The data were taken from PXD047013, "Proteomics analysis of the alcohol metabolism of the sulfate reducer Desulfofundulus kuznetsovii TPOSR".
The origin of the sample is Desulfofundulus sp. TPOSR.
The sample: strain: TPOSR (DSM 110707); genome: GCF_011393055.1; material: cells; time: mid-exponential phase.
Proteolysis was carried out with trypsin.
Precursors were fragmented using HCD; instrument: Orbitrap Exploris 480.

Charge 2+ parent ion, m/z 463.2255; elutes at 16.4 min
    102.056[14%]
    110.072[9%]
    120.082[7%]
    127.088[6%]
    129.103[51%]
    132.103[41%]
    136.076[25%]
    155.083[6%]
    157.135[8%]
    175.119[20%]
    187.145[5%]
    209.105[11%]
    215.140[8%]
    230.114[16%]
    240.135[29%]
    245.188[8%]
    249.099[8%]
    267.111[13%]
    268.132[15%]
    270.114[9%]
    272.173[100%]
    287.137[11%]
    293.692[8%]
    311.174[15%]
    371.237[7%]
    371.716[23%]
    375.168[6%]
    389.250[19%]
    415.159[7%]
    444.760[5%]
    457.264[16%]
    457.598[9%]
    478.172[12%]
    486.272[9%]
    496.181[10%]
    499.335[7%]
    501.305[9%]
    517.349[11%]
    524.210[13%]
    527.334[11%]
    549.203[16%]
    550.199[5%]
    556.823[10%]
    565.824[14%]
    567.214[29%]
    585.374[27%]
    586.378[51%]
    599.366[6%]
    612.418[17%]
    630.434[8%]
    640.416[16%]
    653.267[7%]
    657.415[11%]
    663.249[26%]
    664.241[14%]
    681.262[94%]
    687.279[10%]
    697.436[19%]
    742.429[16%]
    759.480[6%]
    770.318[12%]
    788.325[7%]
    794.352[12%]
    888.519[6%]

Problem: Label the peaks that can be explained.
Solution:
102.06	a1
110.07	Imm-H
132.10	y1
245.19	y2
249.10	b2-H2O
267.11	b2
415.16	int. NDAN
478.17	b4-H2O
496.18	b4
549.20	b5-H2O
550.20	b5-NH3
567.21	b5
653.27	a6
663.25	b6-H2O
664.24	b6-NH3
681.26	b6
794.35	b7

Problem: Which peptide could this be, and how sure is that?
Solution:
#1 EHNDANIL - 98%